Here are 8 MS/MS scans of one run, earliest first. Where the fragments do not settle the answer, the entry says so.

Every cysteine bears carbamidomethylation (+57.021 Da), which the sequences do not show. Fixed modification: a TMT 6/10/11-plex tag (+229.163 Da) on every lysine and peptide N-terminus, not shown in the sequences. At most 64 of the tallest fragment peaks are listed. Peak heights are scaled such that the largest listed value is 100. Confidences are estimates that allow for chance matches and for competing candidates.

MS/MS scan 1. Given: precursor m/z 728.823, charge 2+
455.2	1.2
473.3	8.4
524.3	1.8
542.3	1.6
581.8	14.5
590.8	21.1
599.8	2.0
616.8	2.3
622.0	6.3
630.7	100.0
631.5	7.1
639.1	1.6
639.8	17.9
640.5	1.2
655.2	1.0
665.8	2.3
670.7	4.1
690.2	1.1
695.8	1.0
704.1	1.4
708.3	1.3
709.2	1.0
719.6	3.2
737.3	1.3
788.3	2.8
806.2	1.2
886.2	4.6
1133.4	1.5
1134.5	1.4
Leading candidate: S[Phospho]RS[Phospho]PS[Phospho]PK - strong
Chemical formula: C47[13C]8H98N13[15N]2O24P3
Matched intensity: 5%
Assigned peaks:
455.2	1.2 unknown
473.3	8.4 y2
524.3	1.8 unknown
542.3	1.6 y3-H3PO4
581.8	14.5 unknown
590.8	21.1 unknown
599.8	2.0 unknown
616.8	2.3 unknown
622.0	6.3 unknown
630.7	100.0 unknown
631.5	7.1 unknown
639.1	1.6 unknown
639.8	17.9 unknown
640.5	1.2 unknown
655.2	1.0 unknown
665.8	2.3 unknown
670.7	4.1 unknown
690.2	1.1 unknown
695.8	1.0 unknown
704.1	1.4 unknown
708.3	1.3 unknown
709.2	1.0 unknown
719.6	3.2 unknown
737.3	1.3 unknown
788.3	2.8 unknown
806.2	1.2 unknown
886.2	4.6 unknown
1133.4	1.5 unknown
1134.5	1.4 unknown

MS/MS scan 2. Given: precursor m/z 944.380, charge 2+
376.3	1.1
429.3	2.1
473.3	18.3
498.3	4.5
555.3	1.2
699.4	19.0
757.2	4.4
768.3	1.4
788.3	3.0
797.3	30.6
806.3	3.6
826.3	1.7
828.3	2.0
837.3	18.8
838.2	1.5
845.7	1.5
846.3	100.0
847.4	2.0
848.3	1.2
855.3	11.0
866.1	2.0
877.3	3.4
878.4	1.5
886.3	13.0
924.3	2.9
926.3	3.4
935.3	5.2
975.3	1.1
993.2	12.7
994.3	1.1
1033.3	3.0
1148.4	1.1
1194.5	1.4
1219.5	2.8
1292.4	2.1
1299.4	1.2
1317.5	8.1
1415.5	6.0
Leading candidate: AQS[Phospho]GSDS[Phospho]S[Phospho]PEPK - strong or AQS[Phospho]GS[Phospho]DSS[Phospho]PEPK - very weak
Same sequence; the site is what is uncertain.
Chemical formula: C63[13C]8H119N16[15N]2O35P3
Matched intensity: 35%
Protein match: Serine/arginine repetitive matrix protein 2 (SRRM2, Q9UQ35)
Protein positions: 1614-1625
Assigned peaks, assuming the first:
376.3	1.1 y1
429.3	2.1 b2
473.3	18.3 y2
498.3	4.5 b3-H3PO4
555.3	1.2 b4-H3PO4
699.4	19.0 y4
757.2	4.4 b6-H3PO4
768.3	1.4 y5-H3PO4
788.3	3.0 unknown
797.3	30.6 unknown
806.3	3.6 unknown
826.3	1.7 unknown
828.3	2.0 unknown
837.3	18.8 b6-H2O
838.2	1.5 unknown
845.7	1.5 unknown
846.3	100.0 unknown
847.4	2.0 unknown
848.3	1.2 unknown
855.3	11.0 b6
866.1	2.0 unknown
877.3	3.4 unknown
878.4	1.5 unknown
886.3	13.0 unknown
924.3	2.9 b7-H3PO4
926.3	3.4 unknown
935.3	5.2 unknown
975.3	1.1 unknown
993.2	12.7 unknown
994.3	1.1 unknown
1033.3	3.0 y6
1148.4	1.1 unknown
1194.5	1.4 y9-H3PO4
1219.5	2.8 unknown
1292.4	2.1 y9
1299.4	1.2 unknown
1317.5	8.1 b10-H3PO4
1415.5	6.0 b10

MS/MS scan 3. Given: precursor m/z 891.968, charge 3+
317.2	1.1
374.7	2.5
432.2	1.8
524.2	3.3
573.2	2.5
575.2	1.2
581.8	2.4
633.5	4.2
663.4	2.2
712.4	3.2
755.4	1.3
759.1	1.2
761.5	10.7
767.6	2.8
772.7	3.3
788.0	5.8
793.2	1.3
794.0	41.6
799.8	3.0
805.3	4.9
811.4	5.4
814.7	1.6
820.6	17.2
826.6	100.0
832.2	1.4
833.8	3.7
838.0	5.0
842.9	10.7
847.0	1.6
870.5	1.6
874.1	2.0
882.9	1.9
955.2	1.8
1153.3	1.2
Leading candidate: EM[Oxidation]S[Phospho]S[Phospho]DS[Phospho]EYDS[Phospho]DDDRTK - strong
Chemical formula: C88[13C]8H154N22[15N]2O54P4S
Matched intensity: 13%
Protein match: Eukaryotic translation initiation factor 5B (EIF5B, O60841)
Protein positions: 586-601
Assigned peaks:
317.2	1.1 unknown
374.7	2.5 y4 2+
432.2	1.8 unknown
524.2	3.3 y7-H3PO4 2+
573.2	2.5 y7 2+
575.2	1.2 b3-H3PO4
581.8	2.4 y8-H3PO4 2+
633.5	4.2 y3
663.4	2.2 y9-H3PO4 2+
712.4	3.2 y9 2+
755.4	1.3 unknown
759.1	1.2 unknown
761.5	10.7 unknown
767.6	2.8 unknown
772.7	3.3 y15 3+
788.0	5.8 unknown
793.2	1.3 unknown
794.0	41.6 unknown
799.8	3.0 b10-H3PO4 2+
805.3	4.9 unknown
811.4	5.4 y11-H3PO4 2+
814.7	1.6 unknown
820.6	17.2 unknown
826.6	100.0 unknown
832.2	1.4 unknown
833.8	3.7 unknown
838.0	5.0 unknown
842.9	10.7 unknown
847.0	1.6 unknown
870.5	1.6 unknown
874.1	2.0 unknown
882.9	1.9 unknown
955.2	1.8 unknown
1153.3	1.2 b7-H3PO4

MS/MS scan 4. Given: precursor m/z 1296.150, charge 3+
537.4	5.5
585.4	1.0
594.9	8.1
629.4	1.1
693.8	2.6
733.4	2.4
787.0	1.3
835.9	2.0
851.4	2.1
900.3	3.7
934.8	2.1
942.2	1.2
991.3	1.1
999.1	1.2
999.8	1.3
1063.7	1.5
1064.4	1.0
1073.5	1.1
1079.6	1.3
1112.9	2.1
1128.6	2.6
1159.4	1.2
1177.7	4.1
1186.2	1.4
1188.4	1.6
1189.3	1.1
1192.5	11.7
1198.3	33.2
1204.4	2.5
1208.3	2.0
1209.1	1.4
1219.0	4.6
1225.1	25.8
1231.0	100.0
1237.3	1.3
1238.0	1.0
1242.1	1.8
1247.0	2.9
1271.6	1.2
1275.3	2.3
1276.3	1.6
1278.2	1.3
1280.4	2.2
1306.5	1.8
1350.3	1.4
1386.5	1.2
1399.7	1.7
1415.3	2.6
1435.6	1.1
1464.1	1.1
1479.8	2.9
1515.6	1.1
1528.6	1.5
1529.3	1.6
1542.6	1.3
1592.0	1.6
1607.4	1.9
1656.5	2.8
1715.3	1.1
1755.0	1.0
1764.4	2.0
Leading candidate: IEKEDDS[Phospho]EGEES[Phospho]EEEEEGEEEGS[Phospho]ESESR - very weak or IEKEDDS[Phospho]EGEES[Phospho]EEEEEGEEEGSES[Phospho]ESR - very weak or IEKEDDS[Phospho]EGEES[Phospho]EEEEEGEEEGSESES[Phospho]R - very weak
Same sequence; the site is what is uncertain.
Protein match: SWI/SNF-related matrix-associated actin-dependent regulator of chromatin subfamily A member 4 (SMARCA4, P51532)
Protein positions: 1564-1591
Assigned peaks, assuming the first:
537.4	5.5 b5 2+
585.4	1.0 unknown
594.9	8.1 b6 2+
629.4	1.1 unknown
693.8	2.6 b8-H3PO4 2+
733.4	2.4 y7-H3PO4
787.0	1.3 unknown
835.9	2.0 unknown
851.4	2.1 b11-H3PO4 2+
900.3	3.7 b11 2+
934.8	2.1 b12-H3PO4 2+
942.2	1.2 unknown
991.3	1.1 unknown
999.1	1.2 unknown
999.8	1.3 unknown
1063.7	1.5 unknown
1064.4	1.0 unknown
1073.5	1.1 unknown
1079.6	1.3 unknown
1112.9	2.1 b14 2+
1128.6	2.6 b15-H3PO4 2+
1159.4	1.2 unknown
1177.7	4.1 unknown
1186.2	1.4 unknown
1188.4	1.6 unknown
1189.3	1.1 unknown
1192.5	11.7 b16-H3PO4 2+ or y20-H2O 2+
1198.3	33.2 unknown
1204.4	2.5 unknown
1208.3	2.0 unknown
1209.1	1.4 unknown
1219.0	4.6 unknown
1225.1	25.8 unknown
1231.0	100.0 unknown
1237.3	1.3 unknown
1238.0	1.0 unknown
1242.1	1.8 unknown
1247.0	2.9 unknown
1271.6	1.2 unknown
1275.3	2.3 y11
1276.3	1.6 y11 iso1
1278.2	1.3 unknown
1280.4	2.2 unknown
1306.5	1.8 unknown
1350.3	1.4 unknown
1386.5	1.2 unknown
1399.7	1.7 unknown
1415.3	2.6 b20-H3PO4 2+
1435.6	1.1 unknown
1464.1	1.1 unknown
1479.8	2.9 b21-H3PO4 2+
1515.6	1.1 unknown
1528.6	1.5 unknown
1529.3	1.6 unknown
1542.6	1.3 unknown
1592.0	1.6 unknown
1607.4	1.9 unknown
1656.5	2.8 b24-H3PO4 2+
1715.3	1.1 unknown
1755.0	1.0 unknown
1764.4	2.0 unknown

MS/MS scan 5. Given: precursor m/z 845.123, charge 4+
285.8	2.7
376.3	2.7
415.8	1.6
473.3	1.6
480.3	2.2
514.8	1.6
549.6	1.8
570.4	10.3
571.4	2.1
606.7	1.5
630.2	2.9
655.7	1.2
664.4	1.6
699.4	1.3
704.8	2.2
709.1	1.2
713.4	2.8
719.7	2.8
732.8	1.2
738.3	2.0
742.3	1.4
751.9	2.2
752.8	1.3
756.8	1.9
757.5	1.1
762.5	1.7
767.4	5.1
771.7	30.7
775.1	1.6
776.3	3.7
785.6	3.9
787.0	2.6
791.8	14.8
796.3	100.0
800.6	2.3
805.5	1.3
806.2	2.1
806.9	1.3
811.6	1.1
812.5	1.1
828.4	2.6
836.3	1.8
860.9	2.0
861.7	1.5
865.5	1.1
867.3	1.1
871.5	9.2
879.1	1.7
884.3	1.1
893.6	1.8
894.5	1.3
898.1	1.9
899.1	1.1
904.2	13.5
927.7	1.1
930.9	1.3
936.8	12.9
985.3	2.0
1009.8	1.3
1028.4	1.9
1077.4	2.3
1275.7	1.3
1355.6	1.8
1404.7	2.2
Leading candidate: NKEES[Phospho]S[Phospho]DDEDKES[Phospho]EEEPPK - very strong
Chemical formula: C120[13C]16H220N27[15N]4O61P3
Matched intensity: 20%
Protein match: Protein DEK (DEK, P35659)
Protein positions: 239-257
Assigned peaks:
285.8	2.7 y3 2+
376.3	2.7 y1
415.8	1.6 unknown
473.3	1.6 unknown
480.3	2.2 b4 2+
514.8	1.6 unknown
549.6	1.8 unknown
570.4	10.3 y3
571.4	2.1 y3 iso1
606.7	1.5 unknown
630.2	2.9 unknown
655.7	1.2 unknown
664.4	1.6 unknown
699.4	1.3 unknown
704.8	2.2 b7 2+
709.1	1.2 unknown
713.4	2.8 b8-H3PO4 2+
719.7	2.8 unknown
732.8	1.2 unknown
738.3	2.0 unknown
742.3	1.4 unknown
751.9	2.2 unknown
752.8	1.3 unknown
756.8	1.9 unknown
757.5	1.1 unknown
762.5	1.7 unknown
767.4	5.1 unknown
771.7	30.7 unknown
775.1	1.6 unknown
776.3	3.7 unknown
785.6	3.9 unknown
787.0	2.6 unknown
791.8	14.8 unknown
796.3	100.0 unknown
800.6	2.3 unknown
805.5	1.3 unknown
806.2	2.1 y9 2+
806.9	1.3 unknown
811.6	1.1 unknown
812.5	1.1 unknown
828.4	2.6 y5
836.3	1.8 unknown
860.9	2.0 unknown
861.7	1.5 unknown
865.5	1.1 unknown
867.3	1.1 unknown
871.5	9.2 unknown
879.1	1.7 unknown
884.3	1.1 unknown
893.6	1.8 unknown
894.5	1.3 unknown
898.1	1.9 unknown
899.1	1.1 unknown
904.2	13.5 b16-H3PO4 3+
927.7	1.1 unknown
930.9	1.3 unknown
936.8	12.9 b16 3+ or y12-H3PO4 2+
985.3	2.0 unknown
1009.8	1.3 unknown
1028.4	1.9 unknown
1077.4	2.3 y14-H3PO4 2+
1275.7	1.3 unknown
1355.6	1.8 unknown
1404.7	2.2 unknown

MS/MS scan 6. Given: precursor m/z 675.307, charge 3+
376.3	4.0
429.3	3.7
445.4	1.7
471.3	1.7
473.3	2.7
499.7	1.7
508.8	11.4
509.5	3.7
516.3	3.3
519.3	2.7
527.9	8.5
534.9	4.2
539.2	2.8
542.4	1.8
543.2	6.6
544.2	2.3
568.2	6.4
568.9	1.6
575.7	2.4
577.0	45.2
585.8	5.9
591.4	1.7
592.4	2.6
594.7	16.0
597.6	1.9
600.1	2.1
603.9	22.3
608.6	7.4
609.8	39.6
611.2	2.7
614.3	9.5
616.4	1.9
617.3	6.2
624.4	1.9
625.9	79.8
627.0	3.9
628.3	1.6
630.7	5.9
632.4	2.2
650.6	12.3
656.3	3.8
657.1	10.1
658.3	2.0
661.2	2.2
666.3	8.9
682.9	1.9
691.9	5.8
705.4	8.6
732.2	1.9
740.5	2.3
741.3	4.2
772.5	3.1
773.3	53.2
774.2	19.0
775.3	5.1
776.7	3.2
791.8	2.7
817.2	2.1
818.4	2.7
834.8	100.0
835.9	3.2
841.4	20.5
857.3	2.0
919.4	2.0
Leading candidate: VESVEPS[Phospho]ENEAS[Phospho]K isolated at M+1 - moderate
Assigned peaks:
376.3	4.0 y1
429.3	3.7 unknown
445.4	1.7 unknown
471.3	1.7 unknown
473.3	2.7 unknown
499.7	1.7 unknown
508.8	11.4 unknown
509.5	3.7 unknown
516.3	3.3 y3-H3PO4
519.3	2.7 unknown
527.9	8.5 unknown
534.9	4.2 unknown
539.2	2.8 unknown
542.4	1.8 unknown
543.2	6.6 y2
544.2	2.3 y2 iso1
568.2	6.4 unknown
568.9	1.6 unknown
575.7	2.4 unknown
577.0	45.2 y7 2+ or y8-H3PO4 2+
585.8	5.9 unknown
591.4	1.7 unknown
592.4	2.6 unknown
594.7	16.0 unknown
597.6	1.9 unknown
600.1	2.1 unknown
603.9	22.3 unknown
608.6	7.4 unknown
609.8	39.6 unknown
611.2	2.7 unknown
614.3	9.5 y3
616.4	1.9 unknown
617.3	6.2 unknown
624.4	1.9 unknown
625.9	79.8 y8 2+
627.0	3.9 unknown
628.3	1.6 unknown
630.7	5.9 unknown
632.4	2.2 unknown
650.6	12.3 unknown
656.3	3.8 b10-H3PO4 2+
657.1	10.1 unknown
658.3	2.0 unknown
661.2	2.2 unknown
666.3	8.9 unknown
682.9	1.9 unknown
691.9	5.8 unknown
705.4	8.6 b10 2+
732.2	1.9 unknown
740.5	2.3 unknown
741.3	4.2 unknown
772.5	3.1 unknown
773.3	53.2 b5
774.2	19.0 b5 iso1
775.3	5.1 unknown
776.7	3.2 unknown
791.8	2.7 unknown
817.2	2.1 unknown
818.4	2.7 unknown
834.8	100.0 unknown
835.9	3.2 unknown
841.4	20.5 unknown
857.3	2.0 y5
919.4	2.0 unknown

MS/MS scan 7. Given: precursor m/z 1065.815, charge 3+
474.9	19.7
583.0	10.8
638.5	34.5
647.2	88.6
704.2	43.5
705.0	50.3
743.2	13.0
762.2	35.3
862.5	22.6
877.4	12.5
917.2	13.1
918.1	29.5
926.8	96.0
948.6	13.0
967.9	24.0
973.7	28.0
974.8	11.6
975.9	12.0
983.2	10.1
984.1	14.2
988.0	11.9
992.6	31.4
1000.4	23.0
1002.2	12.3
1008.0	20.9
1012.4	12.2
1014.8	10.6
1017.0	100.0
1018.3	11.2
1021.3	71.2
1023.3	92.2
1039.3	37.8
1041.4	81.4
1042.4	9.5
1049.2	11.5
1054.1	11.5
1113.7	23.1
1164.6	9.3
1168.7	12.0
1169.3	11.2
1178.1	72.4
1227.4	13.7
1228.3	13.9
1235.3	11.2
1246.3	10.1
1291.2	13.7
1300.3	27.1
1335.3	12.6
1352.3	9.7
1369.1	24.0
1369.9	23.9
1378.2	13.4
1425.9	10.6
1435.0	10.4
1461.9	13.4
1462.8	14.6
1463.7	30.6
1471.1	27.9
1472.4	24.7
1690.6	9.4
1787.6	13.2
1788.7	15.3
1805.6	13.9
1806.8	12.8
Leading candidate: LS[Phospho]SEDEEEDEAEDDQ[Deamidated]SEASGKK - moderate or LS[Phospho]SEDEEEDEAEDDQSEASGKK isolated at M+1 - very weak or LSS[Phospho]EDEEEDEAEDDQSEASGKK isolated at M+1 - very weak
Protein match: Neuroguidin (NGDN, Q8NEJ9)
Protein positions: 141-162
Assigned peaks, assuming the first:
474.9	19.7 y5 2+
583.0	10.8 y7 2+
638.5	34.5 unknown
647.2	88.6 unknown
704.2	43.5 unknown
705.0	50.3 y9 2+
743.2	13.0 unknown
762.2	35.3 unknown
862.5	22.6 y12 2+
877.4	12.5 y4
917.2	13.1 unknown
918.1	29.5 y13-H2O 2+
926.8	96.0 y13 2+
948.6	13.0 y5
967.9	24.0 unknown
973.7	28.0 unknown
974.8	11.6 unknown
975.9	12.0 unknown
983.2	10.1 unknown
984.1	14.2 unknown
988.0	11.9 unknown
992.6	31.4 unknown
1000.4	23.0 unknown
1002.2	12.3 unknown
1008.0	20.9 unknown
1012.4	12.2 unknown
1014.8	10.6 unknown
1017.0	100.0 unknown
1018.3	11.2 unknown
1021.3	71.2 unknown
1023.3	92.2 unknown
1039.3	37.8 unknown
1041.4	81.4 unknown
1042.4	9.5 unknown
1049.2	11.5 y15 2+
1054.1	11.5 unknown
1113.7	23.1 y16 2+
1164.6	9.3 y7
1168.7	12.0 unknown
1169.3	11.2 unknown
1178.1	72.4 y17 2+
1227.4	13.7 unknown
1228.3	13.9 b8
1235.3	11.2 unknown
1246.3	10.1 unknown
1291.2	13.7 y19-H2O 2+
1300.3	27.1 y19 2+
1335.3	12.6 unknown
1352.3	9.7 unknown
1369.1	24.0 unknown
1369.9	23.9 unknown
1378.2	13.4 y21-H3PO4 2+
1425.9	10.6 unknown
1435.0	10.4 unknown
1461.9	13.4 unknown
1462.8	14.6 unknown
1463.7	30.6 unknown
1471.1	27.9 unknown
1472.4	24.7 b10
1690.6	9.4 unknown
1787.6	13.2 b13
1788.7	15.3 b13 iso1
1805.6	13.9 unknown
1806.8	12.8 unknown

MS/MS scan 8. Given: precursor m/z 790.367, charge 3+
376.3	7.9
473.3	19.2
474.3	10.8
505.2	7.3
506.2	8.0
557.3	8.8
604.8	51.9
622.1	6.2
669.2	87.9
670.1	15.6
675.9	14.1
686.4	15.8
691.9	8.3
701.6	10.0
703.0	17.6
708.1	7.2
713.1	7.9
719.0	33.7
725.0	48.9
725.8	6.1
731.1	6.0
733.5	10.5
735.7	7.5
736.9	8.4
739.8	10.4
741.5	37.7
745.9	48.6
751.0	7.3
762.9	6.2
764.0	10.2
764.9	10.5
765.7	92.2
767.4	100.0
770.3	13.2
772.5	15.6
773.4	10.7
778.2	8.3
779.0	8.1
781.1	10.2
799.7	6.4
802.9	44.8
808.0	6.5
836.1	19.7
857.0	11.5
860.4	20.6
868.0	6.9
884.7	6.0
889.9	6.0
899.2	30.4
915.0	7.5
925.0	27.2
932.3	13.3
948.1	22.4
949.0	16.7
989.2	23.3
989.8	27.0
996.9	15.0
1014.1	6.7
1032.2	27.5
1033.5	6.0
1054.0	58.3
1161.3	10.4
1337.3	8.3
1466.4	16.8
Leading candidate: FEEESKEPVADEEEED - very strong
Chemical formula: C95[13C]8H155N19[15N]2O42
Matched intensity: 43%
Protein match: Methylosome subunit pICln (CLNS1A, P54105)
Protein positions: 86-101
Assigned peaks:
376.3	7.9 unknown
473.3	19.2 unknown
474.3	10.8 unknown
505.2	7.3 unknown
506.2	8.0 b2
557.3	8.8 unknown
604.8	51.9 b6 2+
622.1	6.2 unknown
669.2	87.9 b7 2+
670.1	15.6 unknown
675.9	14.1 unknown
686.4	15.8 unknown
691.9	8.3 unknown
701.6	10.0 unknown
703.0	17.6 unknown
708.1	7.2 unknown
713.1	7.9 unknown
719.0	33.7 unknown
725.0	48.9 unknown
725.8	6.1 unknown
731.1	6.0 unknown
733.5	10.5 unknown
735.7	7.5 unknown
736.9	8.4 unknown
739.8	10.4 unknown
741.5	37.7 unknown
745.9	48.6 unknown
751.0	7.3 y11-H2O 2+
762.9	6.2 unknown
764.0	10.2 unknown
764.9	10.5 y6
765.7	92.2 unknown
767.4	100.0 b9 2+
770.3	13.2 unknown
772.5	15.6 unknown
773.4	10.7 unknown
778.2	8.3 unknown
779.0	8.1 unknown
781.1	10.2 unknown
799.7	6.4 unknown
802.9	44.8 b10 2+
808.0	6.5 unknown
836.1	19.7 y7
857.0	11.5 unknown
860.4	20.6 b11 2+
868.0	6.9 y13 2+
884.7	6.0 unknown
889.9	6.0 unknown
899.2	30.4 unknown
915.0	7.5 unknown
925.0	27.2 b12 2+
932.3	13.3 y14 2+
948.1	22.4 unknown
949.0	16.7 unknown
989.2	23.3 unknown
989.8	27.0 b13 2+
996.9	15.0 y15 2+
1014.1	6.7 unknown
1032.2	27.5 y9
1033.5	6.0 unknown
1054.0	58.3 b14 2+
1161.3	10.4 y10
1337.3	8.3 unknown
1466.4	16.8 unknown

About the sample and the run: Species of origin: Homo sapiens. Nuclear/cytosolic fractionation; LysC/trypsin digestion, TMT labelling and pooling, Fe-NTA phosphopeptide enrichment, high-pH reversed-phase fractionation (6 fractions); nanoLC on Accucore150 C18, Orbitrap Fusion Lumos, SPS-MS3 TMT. The sample: strain: HEK293T; material: cells; extract: phosphopeptide enrichment (Fe-NTA); fraction: 1. The peptides come from proteins digested with trypsin. The mass spectrometer used was Orbitrap Fusion Lumos, with CID as the fragmentation method. The fragment scans are low resolution (about ±0.5 m/z).